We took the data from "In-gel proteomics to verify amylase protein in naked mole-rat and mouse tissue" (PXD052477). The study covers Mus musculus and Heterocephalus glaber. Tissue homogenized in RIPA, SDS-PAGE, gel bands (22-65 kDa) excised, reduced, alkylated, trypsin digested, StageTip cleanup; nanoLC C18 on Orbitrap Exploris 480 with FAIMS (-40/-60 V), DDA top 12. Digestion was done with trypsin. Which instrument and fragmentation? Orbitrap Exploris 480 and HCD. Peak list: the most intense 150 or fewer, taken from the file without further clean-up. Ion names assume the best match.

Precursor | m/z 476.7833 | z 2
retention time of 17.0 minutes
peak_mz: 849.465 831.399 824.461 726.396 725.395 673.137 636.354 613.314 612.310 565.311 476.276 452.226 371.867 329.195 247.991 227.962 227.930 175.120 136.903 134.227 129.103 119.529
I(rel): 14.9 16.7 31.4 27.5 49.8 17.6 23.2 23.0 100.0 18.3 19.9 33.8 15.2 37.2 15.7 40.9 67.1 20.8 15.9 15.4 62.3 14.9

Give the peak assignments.
y1+: 175.120
y3+: 329.195
y6+: 612.310
y6+ isotope: 613.314
y7+: 725.395
y7+ isotope: 726.396
y8+: 824.461

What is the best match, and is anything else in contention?
KVLPADGPR, 0.99

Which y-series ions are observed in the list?
y1, y3, y6, y7 and y8.

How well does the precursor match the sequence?
Since the calculated m/z is 476.7824, the error works out to +2.0 ppm.